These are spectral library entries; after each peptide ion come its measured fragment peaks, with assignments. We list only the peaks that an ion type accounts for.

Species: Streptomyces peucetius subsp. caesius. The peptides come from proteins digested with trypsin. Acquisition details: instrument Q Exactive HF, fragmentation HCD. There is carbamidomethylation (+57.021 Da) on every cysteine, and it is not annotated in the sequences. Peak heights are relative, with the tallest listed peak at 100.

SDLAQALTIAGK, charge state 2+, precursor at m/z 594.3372
	[84.04,7] <imm Q-NH3>
	[84.08,11] <imm K-NH3>
	[86.10,100] <imm L/I>
	[101.07,8] <imm Q>
	[129.10,18] <y1-H2O>
	[130.09,8] <y1-NH3>
	[147.11,12] <y1>
	[157.13,12] <internal LA-CO>
	[175.07,7] <a2>
	[185.13,10] <internal LA>
	[186.12,5] <y2-H2O>
	[187.14,3] <internal LT-CO>
	[200.10,7] <internal AQ>
	[201.12,5] <internal DL-CO>
	[203.07,19] <b2>
	[204.13,15] <y2>
	[215.14,6] <internal LT>
	[229.12,4] <internal DL>
	[268.16,5] <internal ALT-H2O>
	[271.14,4] <internal AQA>
	[275.17,23] <y3>
	[286.18,5] <internal ALT>
	[288.16,5] <a3>
	[298.14,3] <b3-H2O>
	[313.19,7] <internal LAQ>
	[316.15,29] <b3>
	[384.22,4] <internal LAQA>
	[387.19,6] <b4>
	[388.26,14] <y4>
	[392.24,8] <y8-H2O(2+)>
	[489.30,14] <y5>
	[602.39,12] <y6>
	[673.43,20] <y7>
	[783.48,3] <y8-H2O>
	[784.46,12] <y8-NH3>
	[801.49,11] <y8>
	[872.52,16] <y9>
Match confidence: 99%